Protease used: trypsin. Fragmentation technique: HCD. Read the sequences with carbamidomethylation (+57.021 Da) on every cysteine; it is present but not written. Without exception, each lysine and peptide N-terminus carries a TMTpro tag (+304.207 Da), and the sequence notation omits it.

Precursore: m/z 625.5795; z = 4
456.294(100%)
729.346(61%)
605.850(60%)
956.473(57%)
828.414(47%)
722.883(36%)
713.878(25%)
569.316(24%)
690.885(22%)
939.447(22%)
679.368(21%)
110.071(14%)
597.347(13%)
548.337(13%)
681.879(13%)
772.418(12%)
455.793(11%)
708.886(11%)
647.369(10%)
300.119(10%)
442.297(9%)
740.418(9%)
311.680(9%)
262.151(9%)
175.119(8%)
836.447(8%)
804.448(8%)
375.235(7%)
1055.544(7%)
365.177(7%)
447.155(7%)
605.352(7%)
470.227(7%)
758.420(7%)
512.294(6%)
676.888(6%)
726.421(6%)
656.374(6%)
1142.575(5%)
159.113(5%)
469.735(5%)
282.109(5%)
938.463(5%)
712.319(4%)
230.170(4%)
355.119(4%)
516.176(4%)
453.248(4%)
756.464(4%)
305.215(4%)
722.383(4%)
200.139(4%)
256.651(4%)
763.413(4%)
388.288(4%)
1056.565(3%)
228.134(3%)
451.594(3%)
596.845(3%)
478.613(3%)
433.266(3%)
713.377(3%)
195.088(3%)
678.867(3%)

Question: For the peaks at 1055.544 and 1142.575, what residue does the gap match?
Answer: Taking the difference yields 87.031, in agreement with serine (S), residue mass 87.032.

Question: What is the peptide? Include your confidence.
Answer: {"SSKPSDM(ox)SVQVCGHISR": "99%"}

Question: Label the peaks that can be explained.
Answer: 175.119 y1; 262.151 y2; 375.235 y3; 512.294 y4; 256.651 y4^2; 569.316 y5; 729.346 y6; 365.177 y6^2; 828.414 y7; 956.473 y8; 1055.544 y9; 1142.575 y10; 456.294 b3^2; 548.337 b5^2; 605.850 b6^2; 679.368 b7^2; 722.883 b8^2; 772.418 b9^2; 836.447 b10^2; 712.319 y6-NH3; 938.463 y8-H2O; 939.447 y8-NH3; 469.735 y8-H2O^2; 470.227 y8-NH3^2; 596.845 b6-H2O^2; 713.878 b8-H2O^2; 763.413 b9-H2O^2; 195.088 int(GH); 200.139 int(VQ-CO); 228.134 int(VQ); 282.109 int(PSD-H2O); 300.119 int(PSD); 355.119 int(CGH); 447.155 int(PSDM(ox)); 110.071 imm H; 305.215 whole tag

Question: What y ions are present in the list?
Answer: y1, y2, y3, y4, y5, y6, y7, y8, y9 and y10.

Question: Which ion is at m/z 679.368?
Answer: m/z 679.368 is labelled b7^2, which refers to the first 7 residues (SSKPSDM), charge 2+.

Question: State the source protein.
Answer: DnaJ heat shock protein family (Hsp40) member C13 (Dnajc13, D4AFX7, Mus musculus), residues 1468 to 1484.